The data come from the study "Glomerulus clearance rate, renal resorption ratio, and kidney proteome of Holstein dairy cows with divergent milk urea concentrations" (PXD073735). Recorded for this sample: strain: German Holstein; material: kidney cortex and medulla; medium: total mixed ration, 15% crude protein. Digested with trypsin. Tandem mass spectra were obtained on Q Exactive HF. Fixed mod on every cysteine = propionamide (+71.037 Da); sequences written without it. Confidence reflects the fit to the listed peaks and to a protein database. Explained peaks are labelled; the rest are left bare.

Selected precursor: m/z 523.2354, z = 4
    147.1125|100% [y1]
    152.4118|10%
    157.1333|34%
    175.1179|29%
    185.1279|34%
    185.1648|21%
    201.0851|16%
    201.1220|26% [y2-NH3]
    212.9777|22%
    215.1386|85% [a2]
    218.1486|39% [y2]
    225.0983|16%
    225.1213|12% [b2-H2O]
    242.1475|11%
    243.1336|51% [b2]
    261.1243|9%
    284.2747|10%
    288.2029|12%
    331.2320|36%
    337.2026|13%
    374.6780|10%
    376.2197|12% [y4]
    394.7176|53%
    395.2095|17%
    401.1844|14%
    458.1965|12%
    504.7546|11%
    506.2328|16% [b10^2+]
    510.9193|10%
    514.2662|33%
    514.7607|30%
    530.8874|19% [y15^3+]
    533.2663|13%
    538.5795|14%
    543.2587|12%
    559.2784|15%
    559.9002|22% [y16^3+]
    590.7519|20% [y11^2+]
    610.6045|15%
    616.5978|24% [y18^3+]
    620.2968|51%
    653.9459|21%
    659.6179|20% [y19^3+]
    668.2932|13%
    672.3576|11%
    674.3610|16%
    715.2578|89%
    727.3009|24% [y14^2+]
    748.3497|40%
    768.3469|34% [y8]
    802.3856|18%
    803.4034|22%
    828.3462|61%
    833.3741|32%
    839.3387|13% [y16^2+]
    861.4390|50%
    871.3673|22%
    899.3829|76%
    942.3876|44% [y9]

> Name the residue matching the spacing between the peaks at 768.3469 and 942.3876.
Gap: 174.0407 | Match: cysteine (C) with propionamide | Residue mass: 174.0463

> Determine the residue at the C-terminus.
Lysine, symbol K.

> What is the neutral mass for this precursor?
The expression (m/z − 1.00728) × 4 evaluates to 2088.912 Da.

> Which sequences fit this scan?
LEAVSHASDTHCGYGDSAAK
Certainty: 0.99

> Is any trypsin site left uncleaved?
Count: 0.

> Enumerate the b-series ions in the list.
b2 and b10.